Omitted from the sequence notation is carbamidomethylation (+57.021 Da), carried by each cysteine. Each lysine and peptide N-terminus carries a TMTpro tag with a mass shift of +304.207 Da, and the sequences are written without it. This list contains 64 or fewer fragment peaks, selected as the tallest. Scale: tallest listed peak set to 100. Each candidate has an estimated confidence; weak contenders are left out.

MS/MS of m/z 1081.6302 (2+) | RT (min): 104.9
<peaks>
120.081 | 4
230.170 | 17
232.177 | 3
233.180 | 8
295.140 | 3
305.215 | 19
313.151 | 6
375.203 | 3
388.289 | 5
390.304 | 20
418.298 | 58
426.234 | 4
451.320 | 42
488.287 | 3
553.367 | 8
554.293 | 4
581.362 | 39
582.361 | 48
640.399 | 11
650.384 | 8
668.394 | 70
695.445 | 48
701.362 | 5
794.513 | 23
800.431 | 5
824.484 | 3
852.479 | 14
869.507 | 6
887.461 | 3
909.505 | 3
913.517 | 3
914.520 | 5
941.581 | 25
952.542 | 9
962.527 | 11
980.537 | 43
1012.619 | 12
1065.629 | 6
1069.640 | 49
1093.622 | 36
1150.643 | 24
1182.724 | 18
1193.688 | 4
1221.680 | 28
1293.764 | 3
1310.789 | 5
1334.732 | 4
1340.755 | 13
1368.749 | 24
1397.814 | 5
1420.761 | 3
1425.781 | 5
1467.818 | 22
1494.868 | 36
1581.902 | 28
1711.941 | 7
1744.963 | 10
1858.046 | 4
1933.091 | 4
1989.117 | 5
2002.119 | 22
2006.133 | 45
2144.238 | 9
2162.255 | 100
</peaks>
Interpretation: LYSPSQIGAFVLMK
Confidence: confident, 99%
Theoretical neutral mass: 2161.2466 Da; Precursor error: -0.4 ppm; Intensity explained: 85%; Backbone bonds with an ion: 13 of 13; Protein's organism: Rattus norvegicus; Precursor neutral mass: 2161.246 Da; Residues whose order the peaks leave open: none
Assignments:
ion	m/z
immonium F	120.081
PSQ-H2O internal	295.140
cleaved tag	305.215
PSQ internal	313.151
GAFV internal	375.203
a1	390.304
b1	418.298
PSQI internal	426.234
y1	451.320
a2	553.367
PSQIGA internal	554.293
b2	581.362
y2	582.361
a3	640.399
b3-H2O	650.384
b3	668.394
y3	695.445
y4	794.513
a5	824.484
b5	852.479
y5	941.581
a6	952.542
b6-H2O	962.527
b6	980.537
y6	1012.619
a7	1065.629
y7	1069.640
b7	1093.622
b8	1150.643
y8	1182.724
a9	1193.688
b9	1221.680
y9-NH3	1293.764
y9	1310.789
a10	1340.755
b10	1368.749
y10	1397.814
b11	1467.818
y11	1494.868
y12	1581.902
b13	1711.941
y13	1744.963
precursor	2162.255

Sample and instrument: This sample is of Rattus norvegicus origin. The sample: material: hippocampus; time: young adult (8 weeks old at start); tmt mix: ethanol gavage and water gavage rats; fraction: 1. Digestion: trypsin. Instrument for these spectra: Q Exactive HF.